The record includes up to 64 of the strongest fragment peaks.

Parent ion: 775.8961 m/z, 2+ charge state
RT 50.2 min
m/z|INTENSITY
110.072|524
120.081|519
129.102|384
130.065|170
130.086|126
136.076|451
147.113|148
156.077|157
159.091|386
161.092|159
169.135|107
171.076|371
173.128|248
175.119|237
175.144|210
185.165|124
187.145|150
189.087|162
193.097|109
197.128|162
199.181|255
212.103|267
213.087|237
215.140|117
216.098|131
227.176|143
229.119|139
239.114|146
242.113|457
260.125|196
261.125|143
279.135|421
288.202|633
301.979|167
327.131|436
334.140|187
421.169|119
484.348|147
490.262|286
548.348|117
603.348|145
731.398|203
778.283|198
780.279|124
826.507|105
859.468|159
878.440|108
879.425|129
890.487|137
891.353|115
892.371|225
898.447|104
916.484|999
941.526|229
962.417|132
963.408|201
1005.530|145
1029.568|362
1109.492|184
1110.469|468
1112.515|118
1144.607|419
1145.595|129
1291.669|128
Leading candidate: TSAFDLGQQISDLR
Estimated probability: 99%
Modifications: none
Molecular formula: C66H107N19O24
Theoretical neutral mass: 1549.7736 Da
Precursor mass error: +2.6 ppm
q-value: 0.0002
Observed mass: 1549.778 Da
Order not fixed by the main ion series: T1-S2, S11-D12
Peak assignments:
- y1, 175.119
- y2, 288.202
- y4, 490.262
- y5, 603.348
- y6, 731.398
- y7, 859.468
- y8, 916.484
- y9, 1029.568
- y10, 1144.607
- y11, 1291.669
- b2, 189.087
- b3, 260.125
- b2-H2O, 171.076
- b3-H2O, 242.113
- a2, 161.092
- int AFD, 334.140
- int SAFD, 421.169
- imm F, 120.081

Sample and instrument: The protein sample was treated with trypsin for digestion. MS/MS on Q Exactive, fragmentation by HCD.